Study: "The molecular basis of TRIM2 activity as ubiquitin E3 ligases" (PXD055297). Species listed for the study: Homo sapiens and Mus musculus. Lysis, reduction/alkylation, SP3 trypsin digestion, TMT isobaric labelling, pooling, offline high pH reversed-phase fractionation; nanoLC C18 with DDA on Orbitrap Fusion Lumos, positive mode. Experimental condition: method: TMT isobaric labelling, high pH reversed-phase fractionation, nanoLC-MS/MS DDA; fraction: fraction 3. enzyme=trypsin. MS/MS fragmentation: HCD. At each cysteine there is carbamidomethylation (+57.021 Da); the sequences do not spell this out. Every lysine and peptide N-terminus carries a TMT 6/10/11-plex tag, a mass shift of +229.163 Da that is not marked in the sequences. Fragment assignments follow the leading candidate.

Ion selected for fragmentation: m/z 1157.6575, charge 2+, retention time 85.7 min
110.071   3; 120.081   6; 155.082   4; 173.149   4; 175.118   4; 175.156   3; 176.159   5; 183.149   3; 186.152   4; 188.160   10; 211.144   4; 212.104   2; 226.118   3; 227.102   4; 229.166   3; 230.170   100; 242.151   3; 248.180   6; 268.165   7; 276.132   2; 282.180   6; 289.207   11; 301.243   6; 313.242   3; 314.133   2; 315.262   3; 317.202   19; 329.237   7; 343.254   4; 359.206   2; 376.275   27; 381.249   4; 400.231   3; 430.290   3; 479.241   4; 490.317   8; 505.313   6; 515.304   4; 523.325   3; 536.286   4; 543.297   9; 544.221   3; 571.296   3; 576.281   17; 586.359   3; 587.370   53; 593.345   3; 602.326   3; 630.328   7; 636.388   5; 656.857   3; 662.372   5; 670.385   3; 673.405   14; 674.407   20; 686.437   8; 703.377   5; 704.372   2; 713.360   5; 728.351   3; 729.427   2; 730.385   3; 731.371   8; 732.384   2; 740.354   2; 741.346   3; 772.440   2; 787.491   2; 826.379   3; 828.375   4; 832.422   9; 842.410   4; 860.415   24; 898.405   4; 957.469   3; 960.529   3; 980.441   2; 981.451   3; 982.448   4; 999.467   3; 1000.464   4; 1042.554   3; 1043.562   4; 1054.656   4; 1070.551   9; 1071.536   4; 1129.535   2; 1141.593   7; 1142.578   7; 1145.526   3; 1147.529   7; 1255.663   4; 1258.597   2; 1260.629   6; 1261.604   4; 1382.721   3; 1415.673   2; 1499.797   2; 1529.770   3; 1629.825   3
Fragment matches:
376.28  y1 +K
490.32  y2 +N
587.37  y3 +P
686.44  y4 +V
317.20  b1 +S
543.30  b3 +PE
630.33  b4 +S
731.37  b5 +T
860.42  b6 +E
957.47  b7 +P
1070.55  b8 +L
1141.59  b9 +A
1382.72  b12 +LGA
713.36  b5-H2O
842.41  b6-H2O
289.21  a1
515.30  a3
703.38  a5
832.42  a6
1042.55  a8
242.15  int ALG
276.13  int GAF
282.18  int PLA
314.13  int PES
523.33  int PLALGA
544.22  int PESTE
120.08  immonium F
230.17  cleaved tag
1043.56  a8 iso1
Top hit: SPESTEPLALGAFVVPNK
Reliability: 0.99
Modified residues: only the fixed ones
Formula: C100[13C]8H174N22[15N]2O31
Calculated mass: 2313.2986 Da
Mass error: +0.8 ppm
Matched intensity: 54%
Backbone bonds with an ion: 13 of 17
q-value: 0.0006
Precursor neutral mass: 2313.300 Da